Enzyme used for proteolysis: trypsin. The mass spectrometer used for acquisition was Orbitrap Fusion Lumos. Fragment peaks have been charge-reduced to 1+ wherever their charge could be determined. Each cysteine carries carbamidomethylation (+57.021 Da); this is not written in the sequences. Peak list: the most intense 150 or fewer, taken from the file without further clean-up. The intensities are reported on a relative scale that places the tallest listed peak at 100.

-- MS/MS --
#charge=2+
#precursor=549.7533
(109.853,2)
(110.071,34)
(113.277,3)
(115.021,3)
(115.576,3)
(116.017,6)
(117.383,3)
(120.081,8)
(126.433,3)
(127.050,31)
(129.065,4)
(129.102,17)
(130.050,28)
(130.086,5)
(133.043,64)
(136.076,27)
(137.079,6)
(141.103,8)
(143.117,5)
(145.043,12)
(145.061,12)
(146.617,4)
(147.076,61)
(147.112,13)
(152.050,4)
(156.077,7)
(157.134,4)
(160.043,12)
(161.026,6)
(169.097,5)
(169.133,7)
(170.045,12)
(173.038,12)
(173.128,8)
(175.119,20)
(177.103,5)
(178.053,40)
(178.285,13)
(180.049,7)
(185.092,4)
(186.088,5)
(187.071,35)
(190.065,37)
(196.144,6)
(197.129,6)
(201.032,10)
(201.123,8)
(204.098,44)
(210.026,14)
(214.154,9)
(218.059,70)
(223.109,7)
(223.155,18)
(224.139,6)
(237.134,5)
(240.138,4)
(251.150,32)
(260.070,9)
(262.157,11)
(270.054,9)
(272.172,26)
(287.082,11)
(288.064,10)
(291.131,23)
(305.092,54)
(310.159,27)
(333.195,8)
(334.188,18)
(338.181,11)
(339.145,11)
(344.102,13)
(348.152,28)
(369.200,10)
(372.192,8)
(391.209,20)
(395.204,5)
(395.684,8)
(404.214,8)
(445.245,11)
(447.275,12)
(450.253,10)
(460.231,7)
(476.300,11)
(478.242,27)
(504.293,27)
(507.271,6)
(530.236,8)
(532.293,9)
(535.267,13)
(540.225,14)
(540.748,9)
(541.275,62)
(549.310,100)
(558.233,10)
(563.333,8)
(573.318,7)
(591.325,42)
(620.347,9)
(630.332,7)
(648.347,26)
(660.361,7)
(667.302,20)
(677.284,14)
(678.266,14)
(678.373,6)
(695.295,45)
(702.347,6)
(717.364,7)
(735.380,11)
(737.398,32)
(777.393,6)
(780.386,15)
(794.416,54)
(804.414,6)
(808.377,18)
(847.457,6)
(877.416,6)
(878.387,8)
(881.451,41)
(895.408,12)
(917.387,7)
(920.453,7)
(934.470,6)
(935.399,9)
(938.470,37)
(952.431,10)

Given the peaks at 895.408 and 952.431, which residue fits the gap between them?
Peak-to-peak difference 57.023; matches glycine (G), residue mass 57.021.

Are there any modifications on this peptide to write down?
No modifications to list.

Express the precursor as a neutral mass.
Take the m/z, subtract 1.00728, multiply what remains by 2, and you get 1097.492 Da.

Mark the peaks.
y1 (147.08), y2 (204.10), y3 (291.13), y4 (404.21), y5 (541.28), y7 (737.40), y7 2+ (369.20), y8 (794.42), y9 (881.45), y10 (938.47), b2 (218.06), b3 (305.09), b6 (558.23), b7 (695.30), b7 2+ (348.15), b8 (808.38), b9 (895.41), b10 (952.43), y1-H2O (129.07), y1-NH3 (130.05), y2-H2O (186.09), y2-NH3 (187.07), y8-NH3 (777.39), y10-H2O (920.45), b3-H2O (287.08), b4-H2O (344.10), b6-H2O (540.23), b7-H2O (677.28), b7-H2O 2+ (339.15), b8-H2O 2+ (395.68), a1 (133.04), a2 (190.07), a6 (530.24), a7 (667.30), a8 (780.39), prec-H2O 2+ (540.75), internal GS-H2O (127.05), internal GS (145.06), internal PV-CO (169.13), internal IS-CO (173.13), internal PV (197.13), internal IS (201.12), internal HI-CO (223.16), internal VH (237.13), internal HI (251.15), internal PVH (334.19), internal HIS (338.18), internal GPVH (391.21), internal HISG (395.20), internal PVHI (447.28), internal PVHISG (591.33), imm(H) (110.07)

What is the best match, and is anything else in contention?
CGSGPVHISGQ (secure, 99%)

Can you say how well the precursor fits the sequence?
That is an error of -0.3 ppm, since the calculated m/z is 549.7535.

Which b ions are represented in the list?
b2, b3, b6, b7, b8, b9 and b10.

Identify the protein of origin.
Nucleophosmin (Npm1, Q61937), residues 104 to 114.

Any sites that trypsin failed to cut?
There are none.